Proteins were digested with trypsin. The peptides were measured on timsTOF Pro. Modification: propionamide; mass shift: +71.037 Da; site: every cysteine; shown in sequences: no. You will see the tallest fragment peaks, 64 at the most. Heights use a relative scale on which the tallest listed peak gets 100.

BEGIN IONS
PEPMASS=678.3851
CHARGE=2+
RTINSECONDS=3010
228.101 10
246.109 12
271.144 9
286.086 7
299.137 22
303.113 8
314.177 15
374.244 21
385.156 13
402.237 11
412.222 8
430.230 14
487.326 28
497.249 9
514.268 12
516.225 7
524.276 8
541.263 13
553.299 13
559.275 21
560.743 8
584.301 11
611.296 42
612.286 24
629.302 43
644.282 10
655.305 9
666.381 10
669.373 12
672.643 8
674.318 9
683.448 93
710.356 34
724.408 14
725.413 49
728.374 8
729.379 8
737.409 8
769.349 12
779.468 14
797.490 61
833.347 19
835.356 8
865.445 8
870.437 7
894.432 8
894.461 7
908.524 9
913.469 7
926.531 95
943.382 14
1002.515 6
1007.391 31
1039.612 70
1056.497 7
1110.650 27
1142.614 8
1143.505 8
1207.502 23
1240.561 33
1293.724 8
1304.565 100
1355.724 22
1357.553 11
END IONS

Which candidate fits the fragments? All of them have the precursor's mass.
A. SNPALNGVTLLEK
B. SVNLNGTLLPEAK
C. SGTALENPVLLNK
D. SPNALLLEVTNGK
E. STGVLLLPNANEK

Option C. Series b and y, matched ions: 1 for A, 0 for B, 10 for C, 1 for D and 2 for E.

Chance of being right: 0.99
Annotation:
926.531  y8
683.448  y6
1039.612  y9
797.490  y7
487.326  y4
1110.650  y10
299.137  b4-H2O
374.244  y3
559.275  b6
430.230  b5
541.263  b6-H2O
669.373  p-H2O++
246.109  b3
402.237  a5
228.101  b3-H2O
908.524  y8-H2O
655.305  b7-H2O
412.222  b5-H2O